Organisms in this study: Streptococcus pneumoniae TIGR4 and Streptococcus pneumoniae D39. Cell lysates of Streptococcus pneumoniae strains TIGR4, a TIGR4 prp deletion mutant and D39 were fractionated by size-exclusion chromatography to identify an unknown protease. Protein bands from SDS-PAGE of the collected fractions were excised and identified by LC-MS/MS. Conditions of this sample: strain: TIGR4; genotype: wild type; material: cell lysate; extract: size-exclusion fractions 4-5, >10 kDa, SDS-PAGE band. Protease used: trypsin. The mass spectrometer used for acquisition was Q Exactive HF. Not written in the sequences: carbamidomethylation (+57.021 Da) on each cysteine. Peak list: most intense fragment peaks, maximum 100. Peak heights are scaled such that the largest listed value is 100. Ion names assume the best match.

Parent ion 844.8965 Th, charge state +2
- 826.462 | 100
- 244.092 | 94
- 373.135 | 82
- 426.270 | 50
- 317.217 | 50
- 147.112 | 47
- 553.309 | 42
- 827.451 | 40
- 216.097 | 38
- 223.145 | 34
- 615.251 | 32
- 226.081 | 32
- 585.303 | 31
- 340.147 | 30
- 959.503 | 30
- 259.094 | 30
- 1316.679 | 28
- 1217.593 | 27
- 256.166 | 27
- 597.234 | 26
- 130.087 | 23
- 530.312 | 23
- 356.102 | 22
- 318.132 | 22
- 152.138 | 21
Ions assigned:
130.087,y1-NH3+
147.112,y1+
216.097,a2+
226.081,b2-H2O+
244.092,b2+
259.094,EE internal
356.102,b3-NH3+
373.135,b3+
959.503,y8+
1217.593,y10+
1316.679,y11+
ID: NEEVEEVQEEEVVK
Posterior probability: 90%
Monoisotopic mass: 1687.7788 Da | From protein: Protein GrpE (grpE, Q97S73) | Position in protein: 7-20 | Protein's organism: Streptococcus pneumoniae | Order not fixed by the main ion series: N1-E2, V7-V13